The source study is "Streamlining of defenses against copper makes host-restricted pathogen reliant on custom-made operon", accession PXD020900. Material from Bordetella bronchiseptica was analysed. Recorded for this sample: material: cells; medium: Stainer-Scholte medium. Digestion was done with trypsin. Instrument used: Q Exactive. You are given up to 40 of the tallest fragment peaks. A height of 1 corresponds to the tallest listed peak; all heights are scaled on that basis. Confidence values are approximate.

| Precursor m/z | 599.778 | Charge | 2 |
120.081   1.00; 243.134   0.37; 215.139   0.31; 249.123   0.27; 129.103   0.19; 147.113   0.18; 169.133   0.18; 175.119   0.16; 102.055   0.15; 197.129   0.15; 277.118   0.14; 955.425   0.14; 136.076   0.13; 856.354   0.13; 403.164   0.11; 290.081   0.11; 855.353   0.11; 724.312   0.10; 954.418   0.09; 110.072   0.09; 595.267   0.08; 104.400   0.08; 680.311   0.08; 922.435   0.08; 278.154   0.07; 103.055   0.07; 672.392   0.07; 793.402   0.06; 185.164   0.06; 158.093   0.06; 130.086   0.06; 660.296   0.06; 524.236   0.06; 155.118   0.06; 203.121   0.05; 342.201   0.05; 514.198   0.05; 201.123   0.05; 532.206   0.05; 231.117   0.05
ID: FEEIC[Carbamidomethyl]EIMK (high, 99%)
Calculated mass: 1197.5410 Da
Protein match: Phosphomethylpyrimidine synthase (thiC, Q7WQM6)
Position in protein: 379-387
Species: Bordetella bronchiseptica
Measured neutral mass: 1197.541 Da
Peak assignments: 102.055 imm. E, 120.081 imm. F, 129.103 y1-H2O, 130.086 y1-NH3, 147.113 y1, 249.123 a2, 277.118 b2, 278.154 y2, 403.164 internal EIC[Carbamidomethyl], 532.206 internal EEIC[Carbamidomethyl], 680.311 y5, 793.402 y6, 922.435 y7